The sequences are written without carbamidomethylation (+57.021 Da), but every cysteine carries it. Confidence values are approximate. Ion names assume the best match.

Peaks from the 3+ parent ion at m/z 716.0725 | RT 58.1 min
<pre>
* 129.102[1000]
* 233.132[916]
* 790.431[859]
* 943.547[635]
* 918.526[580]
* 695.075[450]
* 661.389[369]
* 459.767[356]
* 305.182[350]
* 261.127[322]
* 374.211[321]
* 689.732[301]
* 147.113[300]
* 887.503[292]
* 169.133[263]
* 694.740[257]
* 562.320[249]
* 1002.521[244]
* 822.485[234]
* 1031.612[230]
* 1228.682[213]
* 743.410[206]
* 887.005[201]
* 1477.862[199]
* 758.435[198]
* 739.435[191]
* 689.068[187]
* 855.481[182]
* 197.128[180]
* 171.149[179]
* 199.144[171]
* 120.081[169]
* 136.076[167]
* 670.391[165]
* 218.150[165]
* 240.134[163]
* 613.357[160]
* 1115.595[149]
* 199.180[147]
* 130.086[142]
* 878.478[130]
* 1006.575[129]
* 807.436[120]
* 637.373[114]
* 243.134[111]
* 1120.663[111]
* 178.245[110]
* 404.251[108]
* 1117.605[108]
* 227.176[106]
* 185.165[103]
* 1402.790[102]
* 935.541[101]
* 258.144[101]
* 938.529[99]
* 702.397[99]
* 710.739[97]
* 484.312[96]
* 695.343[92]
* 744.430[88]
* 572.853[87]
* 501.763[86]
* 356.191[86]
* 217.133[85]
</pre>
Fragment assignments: 147.113 = y1 +K | 218.150 = y2 +A | 305.182 = y3 +S | 404.251 = y4 +V | 562.320 = y6 +SA | 661.389 = y7 +V | 790.431 = y8 +E | 918.526 = y9 +K | 459.767 = y9^2 | 1031.612 = y10 +L | 572.853 = y11^2 +L | 637.373 = y12^2 +E | 1402.790 = y13 +E | 758.435 = y14^2 +I | 822.485 = y15^2 +K | 887.005 = y16^2 +E | 943.547 = y17^2 +L | 261.127 = b2 +M(+15.99)I | 374.211 = b3 +L | 744.430 = b6 +EKI | 1002.521 = b8 +EE | 501.763 = b8^2 | 1115.595 = b9 +L | 1228.682 = b10 +L | 743.410 = b12^2 +KE | 129.102 = y1-H2O | 130.086 = y1-NH3 | 197.128 = b2-CH4SO | 233.132 = a2 | 694.740 = p-CH4SO^3 | 199.180 = int IL-CO | 227.176 = int IL | 240.134 = int EK-H2O | 243.134 = int LE | 258.144 = int EK | 484.312 = int ILEK | 695.075 = p-CH4SO^3 M+1 | 887.503 = y16^2 M+1
Potential peptides:
* M(+15.99)ILEKIEELLKEVSAVSAK, near certain
PTMs: oxidation on M1 | Molecular formula: C95H168N22O31S | Calculated monoisotopic mass: 2145.1967 Da | Precursor error: -0.5 ppm | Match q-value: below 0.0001 | Source protein: Phenylalanine--tRNA ligase alpha subunit (pheS, A0A2M8TQ01) | Residues whose order the peaks leave open: M1-I2, S14-A15

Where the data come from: Material from Prevotella intermedia ATCC 25611 = DSM 20706 was analysed. Sample conditions: strain: ATCC 25611; medium: brain-heart infusion and tryptic soy broth with hemin, vitamin K and cysteine; time: 24 h growth. Proteolysis: trypsin. The spectra were recorded on Orbitrap Fusion Lumos.